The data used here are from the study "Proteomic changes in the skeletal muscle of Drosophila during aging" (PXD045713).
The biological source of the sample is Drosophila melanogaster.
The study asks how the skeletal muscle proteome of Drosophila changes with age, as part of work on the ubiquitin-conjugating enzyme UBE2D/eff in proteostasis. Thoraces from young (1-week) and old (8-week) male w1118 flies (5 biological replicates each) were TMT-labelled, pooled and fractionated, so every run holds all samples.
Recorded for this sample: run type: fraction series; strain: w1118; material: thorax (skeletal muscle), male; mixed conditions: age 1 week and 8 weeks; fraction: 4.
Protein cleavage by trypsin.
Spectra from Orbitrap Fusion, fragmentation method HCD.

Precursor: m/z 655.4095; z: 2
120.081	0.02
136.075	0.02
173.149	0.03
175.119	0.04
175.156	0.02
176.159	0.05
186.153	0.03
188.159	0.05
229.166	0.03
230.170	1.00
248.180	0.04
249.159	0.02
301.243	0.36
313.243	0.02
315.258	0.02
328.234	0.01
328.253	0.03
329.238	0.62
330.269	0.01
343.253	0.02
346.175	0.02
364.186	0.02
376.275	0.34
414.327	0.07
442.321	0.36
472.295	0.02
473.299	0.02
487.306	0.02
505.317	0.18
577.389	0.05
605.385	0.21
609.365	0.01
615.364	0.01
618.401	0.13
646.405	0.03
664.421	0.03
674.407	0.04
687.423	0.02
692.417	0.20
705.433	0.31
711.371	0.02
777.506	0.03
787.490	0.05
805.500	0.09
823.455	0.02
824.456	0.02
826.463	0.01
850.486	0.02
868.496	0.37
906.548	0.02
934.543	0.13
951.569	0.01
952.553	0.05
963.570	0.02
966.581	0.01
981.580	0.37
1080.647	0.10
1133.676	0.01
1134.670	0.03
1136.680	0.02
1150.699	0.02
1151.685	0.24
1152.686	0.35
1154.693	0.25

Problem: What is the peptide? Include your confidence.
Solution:
1) [TMT6plex]-VIYSLEK[TMT6plex] | near certain

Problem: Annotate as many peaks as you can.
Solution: imm Y at 136.075, cleaved tag at 230.170, a1 at 301.243, b1 at 329.238, internal-IYS-H2O at 346.175, internal-IYS at 364.186, y1 at 376.275, a2 at 414.327, b2 at 442.321, y2-H2O at 487.306, y2 at 505.317, a3 at 577.389, b3 at 605.385, y3 at 618.401, precursor-H2O^2+ at 646.405, a4 at 664.421, b4-H2O at 674.407, y4-H2O at 687.423, b4 at 692.417, y4 at 705.433, a5 at 777.506, b5-H2O at 787.490, b5 at 805.500, y5-H2O at 850.486, y5 at 868.496, a6 at 906.548, b6 at 934.543, y6-H2O at 963.570, y6 at 981.580

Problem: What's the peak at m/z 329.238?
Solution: Ion: b1. m/z: 329.238. Corresponds to the first residue (V), charge 1+.

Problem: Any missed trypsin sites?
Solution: Zero missed sites.